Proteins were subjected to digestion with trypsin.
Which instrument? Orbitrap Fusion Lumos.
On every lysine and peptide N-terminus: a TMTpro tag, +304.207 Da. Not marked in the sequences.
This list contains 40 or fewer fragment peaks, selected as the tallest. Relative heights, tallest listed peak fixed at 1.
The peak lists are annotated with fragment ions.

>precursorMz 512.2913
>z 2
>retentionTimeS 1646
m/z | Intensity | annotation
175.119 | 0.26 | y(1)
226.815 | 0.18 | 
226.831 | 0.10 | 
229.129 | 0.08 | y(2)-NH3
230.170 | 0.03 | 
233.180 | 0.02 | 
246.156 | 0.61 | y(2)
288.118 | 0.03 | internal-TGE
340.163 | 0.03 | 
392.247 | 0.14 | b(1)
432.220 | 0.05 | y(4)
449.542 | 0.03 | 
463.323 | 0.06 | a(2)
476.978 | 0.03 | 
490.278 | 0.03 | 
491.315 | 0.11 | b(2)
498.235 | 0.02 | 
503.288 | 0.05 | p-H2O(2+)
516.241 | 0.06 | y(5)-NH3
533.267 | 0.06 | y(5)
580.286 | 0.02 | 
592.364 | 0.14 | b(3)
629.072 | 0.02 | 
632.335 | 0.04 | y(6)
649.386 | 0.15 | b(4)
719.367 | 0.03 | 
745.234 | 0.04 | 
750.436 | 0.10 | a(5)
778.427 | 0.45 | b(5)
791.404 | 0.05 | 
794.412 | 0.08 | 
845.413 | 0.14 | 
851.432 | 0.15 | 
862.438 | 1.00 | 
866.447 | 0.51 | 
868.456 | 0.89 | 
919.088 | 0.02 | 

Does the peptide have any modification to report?
Nope.

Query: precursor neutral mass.
It is 1022.568 Da, since (m/z − 1.00728) × 2 gives that value.

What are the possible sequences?
SVTGEAR - 0.99